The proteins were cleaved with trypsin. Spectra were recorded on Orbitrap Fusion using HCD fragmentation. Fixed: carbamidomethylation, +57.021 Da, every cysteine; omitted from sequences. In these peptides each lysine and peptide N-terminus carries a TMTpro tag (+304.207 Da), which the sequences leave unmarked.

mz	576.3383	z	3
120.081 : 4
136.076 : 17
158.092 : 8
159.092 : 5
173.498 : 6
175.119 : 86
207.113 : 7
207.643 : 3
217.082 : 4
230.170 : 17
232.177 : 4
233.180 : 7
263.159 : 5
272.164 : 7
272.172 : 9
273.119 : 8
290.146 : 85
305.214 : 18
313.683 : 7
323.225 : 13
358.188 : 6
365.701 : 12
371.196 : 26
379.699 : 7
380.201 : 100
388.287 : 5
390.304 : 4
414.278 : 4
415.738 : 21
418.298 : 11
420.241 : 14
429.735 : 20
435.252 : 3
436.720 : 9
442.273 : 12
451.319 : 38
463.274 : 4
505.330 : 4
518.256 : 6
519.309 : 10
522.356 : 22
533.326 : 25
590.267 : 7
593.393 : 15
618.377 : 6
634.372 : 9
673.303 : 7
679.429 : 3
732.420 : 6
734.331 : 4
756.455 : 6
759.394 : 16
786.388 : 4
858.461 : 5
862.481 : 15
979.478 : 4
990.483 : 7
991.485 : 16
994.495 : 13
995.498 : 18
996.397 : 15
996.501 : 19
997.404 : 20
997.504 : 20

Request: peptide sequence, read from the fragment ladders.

Since the precursor at m/z 576.3383 has charge 3+, its neutral mass is 1725.993 Da.

Beginning at water plus a proton (19.018), read the y ions from the C-terminus:
y1 451.319: +432.301 = K(+304.21)
y2 522.356: +71.037 = A
y3 593.393: +71.037 = A
y4 756.455: +163.062 = Y
Subtract the last y ion from the whole peptide (MH+): 970.55 = an open gap

b series, read from the N-terminus, beginning at a proton (1.007):
b1 442.273: +441.266 = H with the terminal +304.21
b ion 759.394: +317.121 = perhaps M + W (order unknown)
b ion 858.461: +99.067 = V

Given the precursor mass, the b ion at 858.461 and the y ion at 756.455 break bonds that are 113.09 apart: L/I

Combined: H{317.121}VLYAAK. These steps give only the mass of each gap. L stands for leucine or isoleucine, which have the same mass.

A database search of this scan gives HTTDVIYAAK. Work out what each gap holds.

317.121 = TTD (calculated 317.122)
Calculated mass 1725.991 Da; observed 1725.993 Da.

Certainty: 0.99
Peak assignments: {"451.32": "y1", "522.36": "y2", "593.39": "y3", "756.46": "y4", "442.27": "b1", "272.16": "b2²⁺", "759.39": "b4", "380.20": "b4²⁺", "858.46": "b5", "429.74": "b5²⁺", "505.33": "y2-NH3", "263.16": "b2-H2O²⁺", "313.68": "b3-H2O²⁺", "371.20": "b4-H2O²⁺", "414.28": "a1", "136.08": "imm(Y)", "305.21": "intact tag"}